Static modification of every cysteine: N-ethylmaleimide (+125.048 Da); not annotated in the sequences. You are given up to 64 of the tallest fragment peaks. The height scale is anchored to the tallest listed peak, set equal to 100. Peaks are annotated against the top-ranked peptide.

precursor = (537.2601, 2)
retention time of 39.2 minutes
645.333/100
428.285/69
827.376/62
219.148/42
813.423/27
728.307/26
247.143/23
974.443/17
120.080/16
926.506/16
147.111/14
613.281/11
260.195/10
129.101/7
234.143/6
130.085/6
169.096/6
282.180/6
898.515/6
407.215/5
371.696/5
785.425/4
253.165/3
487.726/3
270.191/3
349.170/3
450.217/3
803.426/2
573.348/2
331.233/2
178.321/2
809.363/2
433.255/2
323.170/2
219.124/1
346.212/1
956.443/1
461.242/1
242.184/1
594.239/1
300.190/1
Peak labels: 147.111 = y1+, 234.143 = y2+, 349.170 = y3+, 450.217 = y4+, 613.281 = y5+, 728.307 = y6+, 827.376 = y7+, 974.443 = y8+, 487.726 = y8++, 247.143 = b2+, 346.212 = b3+, 461.242 = b4+, 129.101 = y1-H2O+, 130.085 = y1-NH3+, 809.363 = y7-H2O+, 956.443 = y8-H2O+, 219.148 = a2+, 120.080 = imm F
Candidate: VFVDYTDSK
Confidence: 0.99
Formula: C49H72N10O17
Share of listed intensity explained: 47%
Cleavages seen: 8 of 8
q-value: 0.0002
Precursor neutral mass: 1072.506 Da

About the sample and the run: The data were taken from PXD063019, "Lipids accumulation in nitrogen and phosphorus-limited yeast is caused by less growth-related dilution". The study's record names Yarrowia lipolytica and Rhodotorula toruloides. Conditions of this sample: strain: IFO0880; material: cells; method: label-free data-dependent acquisition, Orbitrap Fusion Lumos. Digestion protease: trypsin. The peptide ions were fragmented by HCD.